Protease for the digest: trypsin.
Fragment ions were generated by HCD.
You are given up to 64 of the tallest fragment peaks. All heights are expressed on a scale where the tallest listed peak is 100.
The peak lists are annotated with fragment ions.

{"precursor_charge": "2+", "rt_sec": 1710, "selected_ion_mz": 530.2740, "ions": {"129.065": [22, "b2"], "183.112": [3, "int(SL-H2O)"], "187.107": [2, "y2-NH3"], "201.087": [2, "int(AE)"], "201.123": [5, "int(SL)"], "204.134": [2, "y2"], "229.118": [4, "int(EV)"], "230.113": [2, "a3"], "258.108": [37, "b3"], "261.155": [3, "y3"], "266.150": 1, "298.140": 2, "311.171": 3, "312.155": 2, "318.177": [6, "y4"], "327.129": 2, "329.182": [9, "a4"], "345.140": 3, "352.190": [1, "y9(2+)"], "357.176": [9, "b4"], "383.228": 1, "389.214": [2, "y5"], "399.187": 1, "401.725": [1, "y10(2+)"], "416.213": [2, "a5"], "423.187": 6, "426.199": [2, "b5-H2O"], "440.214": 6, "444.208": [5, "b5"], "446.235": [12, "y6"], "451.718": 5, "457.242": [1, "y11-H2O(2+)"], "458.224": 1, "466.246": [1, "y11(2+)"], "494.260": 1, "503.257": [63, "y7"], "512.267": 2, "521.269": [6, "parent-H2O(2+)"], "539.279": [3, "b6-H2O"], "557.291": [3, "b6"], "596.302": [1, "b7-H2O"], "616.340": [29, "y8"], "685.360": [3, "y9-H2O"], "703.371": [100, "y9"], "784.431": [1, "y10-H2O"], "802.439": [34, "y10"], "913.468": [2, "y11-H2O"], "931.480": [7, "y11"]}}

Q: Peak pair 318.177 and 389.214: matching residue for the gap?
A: Gap of 71.037 observed, consistent with residue mass 71.037 for alanine (A).

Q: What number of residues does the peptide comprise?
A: 13 amino acid residues.

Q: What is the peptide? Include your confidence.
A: GAEVSLGGAGGGK, near certain, 99%

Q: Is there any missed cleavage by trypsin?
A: Count: 0.

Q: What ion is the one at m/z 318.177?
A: You are looking at y4 at m/z 318.177, which corresponds to the last 4 residues (GGGK), charge 1+.

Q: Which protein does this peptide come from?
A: RHTO0S24e01596g1_1 (RHTO0S_24e01596g, A0A061BGW2, Rhodotorula toruloides), residues 168 to 180; number of other genes with the same peptide: 2.

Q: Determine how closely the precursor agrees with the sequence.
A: Error -2.1 ppm vs. calculated m/z 530.2751.